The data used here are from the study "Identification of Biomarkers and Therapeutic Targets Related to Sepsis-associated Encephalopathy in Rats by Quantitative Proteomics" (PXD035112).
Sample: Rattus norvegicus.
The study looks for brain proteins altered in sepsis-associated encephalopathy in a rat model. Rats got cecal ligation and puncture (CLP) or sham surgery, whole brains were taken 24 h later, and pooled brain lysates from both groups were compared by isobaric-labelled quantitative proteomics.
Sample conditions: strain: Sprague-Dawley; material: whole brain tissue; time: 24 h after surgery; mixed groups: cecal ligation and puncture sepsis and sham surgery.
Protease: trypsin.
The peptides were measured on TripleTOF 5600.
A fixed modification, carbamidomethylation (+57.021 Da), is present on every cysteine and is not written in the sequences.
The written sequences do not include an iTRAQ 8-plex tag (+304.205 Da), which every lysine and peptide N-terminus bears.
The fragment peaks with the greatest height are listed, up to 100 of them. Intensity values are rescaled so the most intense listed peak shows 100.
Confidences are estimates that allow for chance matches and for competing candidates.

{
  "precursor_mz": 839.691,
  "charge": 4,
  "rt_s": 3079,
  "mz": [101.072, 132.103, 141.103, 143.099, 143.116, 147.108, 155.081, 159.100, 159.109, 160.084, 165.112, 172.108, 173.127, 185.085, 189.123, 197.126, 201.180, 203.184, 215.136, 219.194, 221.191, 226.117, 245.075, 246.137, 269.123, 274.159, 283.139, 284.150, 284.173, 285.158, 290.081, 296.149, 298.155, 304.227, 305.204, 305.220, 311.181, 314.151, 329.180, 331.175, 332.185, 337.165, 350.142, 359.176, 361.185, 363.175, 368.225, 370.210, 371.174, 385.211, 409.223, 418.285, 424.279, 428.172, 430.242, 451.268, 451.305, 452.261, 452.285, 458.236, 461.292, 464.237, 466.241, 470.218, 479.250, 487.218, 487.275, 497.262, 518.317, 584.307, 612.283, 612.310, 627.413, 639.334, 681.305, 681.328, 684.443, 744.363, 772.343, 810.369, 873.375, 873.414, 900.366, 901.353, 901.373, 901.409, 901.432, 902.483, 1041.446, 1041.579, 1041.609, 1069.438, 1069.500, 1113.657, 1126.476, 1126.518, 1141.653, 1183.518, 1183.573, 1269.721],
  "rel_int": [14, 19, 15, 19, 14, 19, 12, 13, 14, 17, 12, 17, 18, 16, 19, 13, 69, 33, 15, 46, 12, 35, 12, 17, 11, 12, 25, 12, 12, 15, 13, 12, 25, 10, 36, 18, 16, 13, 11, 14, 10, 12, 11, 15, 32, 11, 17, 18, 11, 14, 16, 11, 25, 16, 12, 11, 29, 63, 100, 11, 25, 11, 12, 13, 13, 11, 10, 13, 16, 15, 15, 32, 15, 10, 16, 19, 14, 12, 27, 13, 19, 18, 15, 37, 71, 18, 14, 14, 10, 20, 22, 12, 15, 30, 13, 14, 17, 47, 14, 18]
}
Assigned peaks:
452.285,b1
901.373,b4
1183.518,b8
612.310,b2
772.343,b3
424.279,a1
132.103,y1
189.123,y2
370.210,y4-H2O
584.307,a2
101.072,Q immonium
902.483,y10
1126.476,b7
Interpretation: FCCEPAGGLTSLTEPPKGPGFGVQAGL - 0.90
Modified residues: only the fixed ones; Elemental formula: C135[13C]14H235N37[15N]2O44S2; Calculated mass: 3354.7202 Da; Intensity explained: 21%; Bond coverage: 9 of 26; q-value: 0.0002; Source protein: NADH dehydrogenase [ubiquinone] flavoprotein 2, mitochondrial (Ndufv2, P19234); Residues: 222-248; Organism: Rattus norvegicus; Measured neutral mass: 3354.735 Da; Stretches of unproven order: P5-G7, L9-K17, G18-A25